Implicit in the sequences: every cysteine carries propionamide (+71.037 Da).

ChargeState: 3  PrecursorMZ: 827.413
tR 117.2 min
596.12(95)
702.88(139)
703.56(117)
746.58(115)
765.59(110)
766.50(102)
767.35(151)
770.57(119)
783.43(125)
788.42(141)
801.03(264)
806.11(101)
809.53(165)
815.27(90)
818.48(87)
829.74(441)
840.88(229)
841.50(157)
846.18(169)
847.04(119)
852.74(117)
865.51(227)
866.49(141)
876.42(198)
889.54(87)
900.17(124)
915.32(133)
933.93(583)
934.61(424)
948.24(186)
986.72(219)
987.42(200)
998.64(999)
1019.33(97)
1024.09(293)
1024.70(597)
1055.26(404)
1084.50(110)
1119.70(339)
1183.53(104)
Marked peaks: 702.88 = y13^2 | 767.35 = y14^2 | 840.88 = y15^2 | 876.42 = y16^2 | 933.93 = y17^2 | 998.64 = y18^2 | 1055.26 = y19^2 | 1119.70 = y20^2
Assignment: EIELEDAFENM(ox)GAQLVKEVATK [90%]
Modifications: oxidation on M11
Calculated mass: 2479.2152 Da
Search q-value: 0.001
Precursor neutral mass: 2479.217 Da

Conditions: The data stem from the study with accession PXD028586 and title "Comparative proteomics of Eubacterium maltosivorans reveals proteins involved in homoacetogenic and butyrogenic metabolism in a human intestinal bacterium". Species sampled: Eubacterium maltosivorans. Recorded for this sample: material: cells; time: late exponential phase. The digesting enzyme was trypsin. The instrument in this experiment was LTQ Orbitrap; ions were fragmented by CID. Fragments were measured at unit resolution, so match them within 0.5 m/z.